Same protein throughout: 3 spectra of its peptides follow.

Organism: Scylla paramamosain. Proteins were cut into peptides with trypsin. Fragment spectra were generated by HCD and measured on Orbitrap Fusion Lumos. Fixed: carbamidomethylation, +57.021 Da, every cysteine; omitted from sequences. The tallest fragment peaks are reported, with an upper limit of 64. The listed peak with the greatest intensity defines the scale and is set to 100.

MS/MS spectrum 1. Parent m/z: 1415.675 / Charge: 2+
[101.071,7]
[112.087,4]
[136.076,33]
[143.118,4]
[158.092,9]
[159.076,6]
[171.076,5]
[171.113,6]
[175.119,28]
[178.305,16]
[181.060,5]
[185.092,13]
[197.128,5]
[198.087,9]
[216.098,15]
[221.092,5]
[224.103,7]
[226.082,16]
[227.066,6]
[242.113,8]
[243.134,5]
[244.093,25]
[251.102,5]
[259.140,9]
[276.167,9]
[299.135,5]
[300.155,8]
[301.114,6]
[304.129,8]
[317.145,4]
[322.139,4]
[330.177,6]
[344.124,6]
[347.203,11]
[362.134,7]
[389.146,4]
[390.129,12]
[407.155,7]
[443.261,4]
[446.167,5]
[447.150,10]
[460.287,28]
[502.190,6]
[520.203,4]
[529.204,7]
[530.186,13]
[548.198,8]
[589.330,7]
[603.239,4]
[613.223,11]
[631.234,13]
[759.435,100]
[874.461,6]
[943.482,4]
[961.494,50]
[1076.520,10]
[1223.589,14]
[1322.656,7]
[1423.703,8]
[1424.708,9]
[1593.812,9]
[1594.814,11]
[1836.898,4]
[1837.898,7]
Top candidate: QDYGTTSQINEGLTVFDSDGLELATR
ID confidence: 0.99
Lower-ranked matches: none found
Interpreted peaks: y1 at 175.119, y2 at 276.167, y3 at 347.203, y4 at 460.287, y5 at 589.330, y7 at 759.435, y8 at 874.461, y9 at 961.494, y10 at 1076.520, y11 at 1223.589, y12 at 1322.656, y13 at 1423.703, y15 at 1593.812, y17 at 1836.898, b2 at 244.093, b3 at 407.155, y1-NH3 at 158.092, y2-NH3 at 259.140, y3-NH3 at 330.177, y4-NH3 at 443.261, y9-H2O at 943.482, b2-H2O at 226.082, b2-NH3 at 227.066, b3-H2O at 389.146, b3-NH3 at 390.129, b4-H2O at 446.167, b4-NH3 at 447.150, b5-NH3 at 548.198, a1 at 101.071, a2 at 216.098, int(GL-CO) at 143.118, int(GT) at 159.076, int(GL) at 171.113, int(YG) at 221.092, int(LE) at 243.134, int(TSQ-H2O) at 299.135, int(EGL) at 300.155, int(NEG) at 301.114, int(YGT-H2O) at 304.129, int(TSQ) at 317.145, int(YGT) at 322.139, R-NH3 immonium at 112.087, Y immonium at 136.076, y13 isotope at 1424.708, y15 isotope at 1594.814, y17 isotope at 1837.898

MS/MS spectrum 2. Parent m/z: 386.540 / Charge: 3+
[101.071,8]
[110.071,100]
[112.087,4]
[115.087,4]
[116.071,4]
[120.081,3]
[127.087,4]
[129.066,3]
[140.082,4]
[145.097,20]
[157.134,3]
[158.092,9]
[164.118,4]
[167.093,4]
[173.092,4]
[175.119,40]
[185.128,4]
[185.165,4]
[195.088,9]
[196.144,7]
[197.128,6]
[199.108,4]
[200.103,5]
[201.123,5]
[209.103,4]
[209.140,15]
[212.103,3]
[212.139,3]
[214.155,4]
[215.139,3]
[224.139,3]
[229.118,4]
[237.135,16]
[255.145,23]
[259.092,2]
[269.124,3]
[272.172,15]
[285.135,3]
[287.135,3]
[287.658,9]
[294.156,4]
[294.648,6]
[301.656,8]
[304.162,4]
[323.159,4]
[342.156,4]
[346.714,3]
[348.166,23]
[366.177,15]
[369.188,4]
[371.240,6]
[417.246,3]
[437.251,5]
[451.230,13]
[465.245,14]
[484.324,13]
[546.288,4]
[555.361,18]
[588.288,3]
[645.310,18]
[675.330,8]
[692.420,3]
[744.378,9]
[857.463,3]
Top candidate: TAQLVGHFER
ID confidence: 0.99
Lower-ranked matches: none found
Interpreted peaks: y1 at 175.119, y2 at 304.162, y3 at 451.230, y4 at 588.288, y4^2 at 294.648, y5 at 645.310, y5^2 at 323.159, y6 at 744.378, y7 at 857.463, b2 at 173.092, y1-NH3 at 158.092, y2-NH3 at 287.135, a2 at 145.097, int(GH-CO) at 167.093, int(GH) at 195.088, int(AQ) at 200.103, int(HF) at 285.135, int(VGH) at 294.156, int(GHF) at 342.156, Q immonium at 101.071, H immonium at 110.071, R-NH3 immonium at 112.087, F immonium at 120.081
Further peaks fit a co-eluting peptide: HVEVHALVPR, 3+, precursor 386.22. Ions: b2 at 237.135, y2 at 272.172, b3 at 366.177, y3 at 371.240, b4 at 465.245, y4 at 484.324, y5 at 555.361, y6 at 692.420

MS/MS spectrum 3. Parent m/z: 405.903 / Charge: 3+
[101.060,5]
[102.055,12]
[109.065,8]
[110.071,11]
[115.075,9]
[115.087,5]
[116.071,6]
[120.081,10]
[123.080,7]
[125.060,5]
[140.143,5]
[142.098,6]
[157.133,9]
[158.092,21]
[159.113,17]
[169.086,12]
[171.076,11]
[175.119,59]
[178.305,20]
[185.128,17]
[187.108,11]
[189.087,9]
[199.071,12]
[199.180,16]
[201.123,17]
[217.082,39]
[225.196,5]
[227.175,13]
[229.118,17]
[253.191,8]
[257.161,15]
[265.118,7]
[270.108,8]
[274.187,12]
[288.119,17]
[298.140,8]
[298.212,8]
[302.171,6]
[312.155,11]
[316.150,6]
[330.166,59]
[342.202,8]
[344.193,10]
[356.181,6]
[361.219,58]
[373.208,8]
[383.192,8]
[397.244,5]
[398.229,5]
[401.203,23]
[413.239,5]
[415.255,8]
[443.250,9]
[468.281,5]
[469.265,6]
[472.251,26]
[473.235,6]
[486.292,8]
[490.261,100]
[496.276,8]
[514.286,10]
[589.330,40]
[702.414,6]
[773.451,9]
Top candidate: TDLIALVESVR
ID confidence: 0.99
Lower-ranked matches: none found
Interpreted peaks: y1 at 175.119, y2 at 274.187, y3 at 361.219, y4 at 490.261, y5 at 589.330, y6 at 702.414, y7 at 773.451, b2 at 217.082, b3 at 330.166, b4 at 443.250, b5 at 514.286, y1-NH3 at 158.092, y2-NH3 at 257.161, y3-NH3 at 344.193, y4-H2O at 472.251, y4-NH3 at 473.235, b2-H2O at 199.071, b3-H2O at 312.155, b5-H2O at 496.276, a2 at 189.087, a3 at 302.171, a4 at 415.255, a5 at 486.292, int(IA-CO) at 157.133, int(SV-CO) at 159.113, int(IA) at 185.128, int(SV) at 187.108, int(LI-CO) at 199.180, int(DL-CO) at 201.123, int(LI) at 227.175, int(DL) at 229.118, int(VES-H2O) at 298.140, int(LIA) at 298.212, int(VES) at 316.150, int(DLI) at 342.202, int(DLIA) at 413.239, E immonium at 102.055

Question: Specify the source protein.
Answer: Uncharacterized protein (D2DT20).

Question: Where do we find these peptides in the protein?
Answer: QDYGTTSQINEGLTVFDSDGLELATR (24-49), TAQLVGHFER (99-108), TDLIALVESVR (133-143).

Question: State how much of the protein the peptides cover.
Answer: Of 147 residues, they cover 47 (32%).